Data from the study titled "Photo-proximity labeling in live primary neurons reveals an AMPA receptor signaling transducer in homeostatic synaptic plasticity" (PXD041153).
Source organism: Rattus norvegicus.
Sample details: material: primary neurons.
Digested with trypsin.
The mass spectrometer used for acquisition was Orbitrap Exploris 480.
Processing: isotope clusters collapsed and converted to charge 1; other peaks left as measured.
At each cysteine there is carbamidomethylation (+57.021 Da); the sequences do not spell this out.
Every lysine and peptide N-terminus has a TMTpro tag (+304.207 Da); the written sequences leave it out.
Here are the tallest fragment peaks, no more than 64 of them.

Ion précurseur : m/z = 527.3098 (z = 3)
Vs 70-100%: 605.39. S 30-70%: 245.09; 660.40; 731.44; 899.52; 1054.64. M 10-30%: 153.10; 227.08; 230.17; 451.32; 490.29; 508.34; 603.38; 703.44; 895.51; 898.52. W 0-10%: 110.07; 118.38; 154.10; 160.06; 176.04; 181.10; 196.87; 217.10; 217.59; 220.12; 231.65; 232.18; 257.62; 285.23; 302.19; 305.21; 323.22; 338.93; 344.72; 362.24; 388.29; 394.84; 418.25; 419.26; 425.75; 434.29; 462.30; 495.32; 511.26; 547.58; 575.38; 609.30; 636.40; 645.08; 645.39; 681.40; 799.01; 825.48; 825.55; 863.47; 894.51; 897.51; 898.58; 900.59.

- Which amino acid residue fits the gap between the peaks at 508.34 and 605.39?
  The match is proline (P): gap 97.05, residue mass 97.05.

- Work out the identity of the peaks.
  605.39 y3
660.40 b4
731.44 b5
245.09 internal PM(+15.99)
490.29 b2
451.32 y1
508.34 y2
703.44 a5
603.38 b3
305.21 intact tag
575.38 a3
462.30 a2
362.24 b1
217.10 internal PM(+15.99)-CO
434.29 y1-NH3

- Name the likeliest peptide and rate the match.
  GQIGAPM(+15.99)PGK
Assignment confidence: 99%